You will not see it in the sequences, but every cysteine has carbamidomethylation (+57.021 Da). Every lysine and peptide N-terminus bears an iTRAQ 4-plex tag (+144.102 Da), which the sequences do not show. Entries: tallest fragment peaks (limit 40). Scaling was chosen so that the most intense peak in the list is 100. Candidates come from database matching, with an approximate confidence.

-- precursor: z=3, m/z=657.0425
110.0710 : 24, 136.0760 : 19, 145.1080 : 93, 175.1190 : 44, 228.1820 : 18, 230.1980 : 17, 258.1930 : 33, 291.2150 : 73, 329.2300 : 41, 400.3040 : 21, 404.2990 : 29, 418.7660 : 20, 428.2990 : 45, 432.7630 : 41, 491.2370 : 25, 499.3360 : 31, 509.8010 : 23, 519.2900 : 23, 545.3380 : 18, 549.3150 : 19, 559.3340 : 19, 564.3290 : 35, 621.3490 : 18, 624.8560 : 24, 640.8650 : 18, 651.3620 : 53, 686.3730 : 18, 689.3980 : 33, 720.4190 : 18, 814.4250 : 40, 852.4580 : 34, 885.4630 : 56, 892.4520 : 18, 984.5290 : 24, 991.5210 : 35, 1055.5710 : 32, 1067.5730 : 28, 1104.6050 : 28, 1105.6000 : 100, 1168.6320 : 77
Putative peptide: VSNFKPGVYAVSVTGR
Match confidence: probable, 90%
Modified residues: only the fixed ones | Mass error: +1.0 ppm | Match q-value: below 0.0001 | Order not fixed by the main ion series: V1-K5, P6-G7, A10-V11, S12-G15
Peaks accounted for:
1105.6000,y(11)
145.1080,cleaved tag
651.3620,precursor-NH3 3+
175.1190,y(1)
432.7630,b(5) 2+
991.5210,y(10)-NH3
852.4580,y(8)
689.3980,y(7)
519.2900,y(5)
509.8010,b(7) 2+
136.0760,imm Y
559.3340,b(8) 2+
640.8650,b(9) 2+
621.3490,int. SNFK

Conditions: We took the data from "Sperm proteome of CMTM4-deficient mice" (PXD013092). The origin of the sample is Mus musculus. The sample: material: sperm; itraq mix: Cmtm4 knockout and wild type. The proteins underwent trypsin digestion. Data were collected on Q Exactive.